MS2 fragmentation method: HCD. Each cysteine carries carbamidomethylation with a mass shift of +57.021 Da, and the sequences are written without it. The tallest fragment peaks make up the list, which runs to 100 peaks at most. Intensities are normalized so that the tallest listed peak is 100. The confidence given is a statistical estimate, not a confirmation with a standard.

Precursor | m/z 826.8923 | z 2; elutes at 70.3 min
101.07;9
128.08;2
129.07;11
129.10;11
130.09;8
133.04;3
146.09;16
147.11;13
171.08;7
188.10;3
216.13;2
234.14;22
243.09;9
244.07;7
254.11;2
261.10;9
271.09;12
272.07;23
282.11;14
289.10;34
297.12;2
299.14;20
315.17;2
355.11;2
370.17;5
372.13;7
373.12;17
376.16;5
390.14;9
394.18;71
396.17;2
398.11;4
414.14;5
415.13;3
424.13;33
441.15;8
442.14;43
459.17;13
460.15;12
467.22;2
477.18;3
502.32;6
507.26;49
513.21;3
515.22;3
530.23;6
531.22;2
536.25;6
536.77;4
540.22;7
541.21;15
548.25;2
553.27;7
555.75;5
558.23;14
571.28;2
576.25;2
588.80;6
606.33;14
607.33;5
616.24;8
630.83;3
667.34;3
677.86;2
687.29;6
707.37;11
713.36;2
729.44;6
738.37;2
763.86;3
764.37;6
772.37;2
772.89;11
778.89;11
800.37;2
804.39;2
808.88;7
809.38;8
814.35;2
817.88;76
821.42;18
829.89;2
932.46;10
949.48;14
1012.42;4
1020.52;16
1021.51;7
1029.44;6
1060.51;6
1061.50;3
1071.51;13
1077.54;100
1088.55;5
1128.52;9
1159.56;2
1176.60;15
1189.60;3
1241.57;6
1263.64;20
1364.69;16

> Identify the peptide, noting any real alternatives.
QCTSVGAQNTVICSK 0.99

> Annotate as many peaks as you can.
a1	101.07
GA internal	129.07
y1-H2O	129.10
y1-NH3	130.09
immonium C(cam)	133.04
y1	147.11
y2-H2O	216.13
y2	234.14
a2	261.10
b2-H2O	271.09
b2-NH3	272.07
b2	289.10
NTV internal	315.17
b3-H2O	372.13
b3-NH3	373.12
y3-H2O	376.16
b3	390.14
y3	394.18
b4-H2O	459.17
b4-NH3	460.15
b4	477.18
y4	507.26
a5	548.25
b5-H2O	558.23
b5	576.25
y11^2	588.80
y5	606.33
b6-NH3	616.24
y6	707.37
y7-NH3	804.39
b8-H2O	814.35
prec-H2O^2	817.88
y7	821.42
y8-NH3	932.46
y8	949.48
y9	1020.52
b10-H2O	1029.44
y10-NH3	1060.51
y10	1077.54
b11-H2O	1128.52
y11	1176.60
y12	1263.64
y13	1364.69

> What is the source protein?
Epithelial cell adhesion molecule (EPCAM, P16422), residues 47 to 61.

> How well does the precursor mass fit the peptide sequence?
We calculate m/z 826.8902, so the error is +2.6 ppm.